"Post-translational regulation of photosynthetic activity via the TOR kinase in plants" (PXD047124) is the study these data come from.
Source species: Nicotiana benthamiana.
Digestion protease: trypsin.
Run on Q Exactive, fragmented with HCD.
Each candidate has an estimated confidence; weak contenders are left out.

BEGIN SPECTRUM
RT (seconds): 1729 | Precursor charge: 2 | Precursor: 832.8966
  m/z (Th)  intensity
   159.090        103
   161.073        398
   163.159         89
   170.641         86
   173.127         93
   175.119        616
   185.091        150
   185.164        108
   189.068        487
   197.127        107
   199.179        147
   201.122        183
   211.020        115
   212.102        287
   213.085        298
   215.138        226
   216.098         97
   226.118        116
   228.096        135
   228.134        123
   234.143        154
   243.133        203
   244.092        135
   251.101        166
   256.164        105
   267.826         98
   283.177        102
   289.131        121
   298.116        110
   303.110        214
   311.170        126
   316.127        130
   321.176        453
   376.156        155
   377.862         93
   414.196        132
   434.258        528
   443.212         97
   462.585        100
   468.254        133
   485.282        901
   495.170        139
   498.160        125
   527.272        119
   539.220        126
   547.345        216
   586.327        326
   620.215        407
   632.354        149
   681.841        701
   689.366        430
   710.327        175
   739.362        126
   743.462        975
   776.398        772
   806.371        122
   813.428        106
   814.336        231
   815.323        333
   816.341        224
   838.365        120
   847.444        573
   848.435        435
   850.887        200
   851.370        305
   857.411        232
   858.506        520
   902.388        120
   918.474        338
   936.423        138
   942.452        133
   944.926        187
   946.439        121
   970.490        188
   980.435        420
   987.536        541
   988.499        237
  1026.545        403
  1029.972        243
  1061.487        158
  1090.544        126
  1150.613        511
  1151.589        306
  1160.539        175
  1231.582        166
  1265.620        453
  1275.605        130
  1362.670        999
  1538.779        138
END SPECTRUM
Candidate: GMNPDYEDPVILSSK (99%)
Mods: none | Chemical formula: C72H113N17O26S | Calculated monoisotopic mass: 1663.7763 Da | Bond coverage: 9 of 14 | Precursor neutral mass: 1663.779 Da | Order taken from the database: G1-M2, D5-Y6, E7-D8, P9-V10, S14-K15
Fragment assignments:
y(2)	234.143
y(3)	321.176
y(4)	434.258
y(5)	547.345
y(7)	743.462
y(9)	987.536
y(11)	1265.620
y(12)	1362.670
y(12)^2	681.841
b(2)	189.068
b(3)	303.110
b(5)-17	498.160
a(2)	161.073
internal-PDYED	620.215